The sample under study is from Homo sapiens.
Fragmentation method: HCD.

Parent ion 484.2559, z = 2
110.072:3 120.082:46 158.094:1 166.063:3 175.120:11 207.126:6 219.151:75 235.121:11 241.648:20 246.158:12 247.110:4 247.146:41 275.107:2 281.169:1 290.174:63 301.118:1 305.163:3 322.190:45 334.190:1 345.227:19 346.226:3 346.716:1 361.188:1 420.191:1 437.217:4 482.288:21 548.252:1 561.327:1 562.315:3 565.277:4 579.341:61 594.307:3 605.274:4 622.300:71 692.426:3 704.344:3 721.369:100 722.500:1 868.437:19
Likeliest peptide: VFVGQDFR
Certainty: 0.99
Modifications: none
Molecular formula: C45H66N12O12
Explained intensity: 64%
Bonds covered: 7 of 7
From protein: N-formyl peptide receptor 2 (FPR2, P25090)
Protein positions: 303-310
Taxon: Homo sapiens
Observed mass: 966.497 Da
What each peak is: imm F at 120.08; y_1-NH3 at 158.09; y_1 at 175.12; a_2 at 219.15; b_2 at 247.15; int GQD at 301.12; y_2-NH3 at 305.16; y_2 at 322.19; y_6++ at 361.19; y_3-NH3 at 420.19; y_3 at 437.22; y_4-NH3 at 548.25; y_4 at 565.28; y_5-NH3 at 605.27; y_5 at 622.30; y_6-NH3 at 704.34; y_6 at 721.37; y_7 at 868.44